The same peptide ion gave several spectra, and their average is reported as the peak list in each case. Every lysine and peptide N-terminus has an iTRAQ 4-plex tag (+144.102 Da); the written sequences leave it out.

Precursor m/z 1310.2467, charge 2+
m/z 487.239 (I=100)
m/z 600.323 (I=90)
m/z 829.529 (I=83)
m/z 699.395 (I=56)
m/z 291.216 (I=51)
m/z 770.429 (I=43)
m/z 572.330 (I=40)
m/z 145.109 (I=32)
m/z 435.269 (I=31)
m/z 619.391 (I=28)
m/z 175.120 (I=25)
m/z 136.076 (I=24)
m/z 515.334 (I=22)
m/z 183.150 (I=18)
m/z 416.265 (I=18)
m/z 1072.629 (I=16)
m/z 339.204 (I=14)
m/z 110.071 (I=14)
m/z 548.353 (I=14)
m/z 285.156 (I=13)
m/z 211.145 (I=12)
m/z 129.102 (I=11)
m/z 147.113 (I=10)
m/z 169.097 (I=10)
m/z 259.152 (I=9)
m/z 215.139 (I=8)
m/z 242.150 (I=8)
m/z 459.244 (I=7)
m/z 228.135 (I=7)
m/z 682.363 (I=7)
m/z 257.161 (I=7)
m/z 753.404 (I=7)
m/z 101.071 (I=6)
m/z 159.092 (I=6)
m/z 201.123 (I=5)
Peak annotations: 101.07 = Q immonium; 145.11 = whole tag; 159.09 = W immonium; 169.10 = internal AP; 183.15 = internal PI-CO; 201.12 = internal LS; 211.15 = internal PI; 228.14 = internal NI; 242.15 = internal IQ; 259.15 = b1+; 291.22 = y1+; 339.20 = internal PIQ; 435.27 = y3+; 459.24 = a3+; 487.24 = b3+; 548.35 = y4+; 572.33 = a4+; 600.32 = b4+; 619.39 = y5+; 682.36 = b5-NH3+; 699.40 = b5+; 753.40 = b6-NH3+; 770.43 = b6+; 829.53 = y7+; 1072.63 = y9+
Leading candidate: NNNIVAPTPIQIQGWPIALSGK
P(correct): 99%
Molecular formula: C114[13C]6H195N31[15N]2O32
Theoretical neutral mass: 2618.4788 Da
Backbone bonds with an ion: 11 of 21

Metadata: The specimen is from Plasmodium falciparum. Peptide fragmentation: HCD.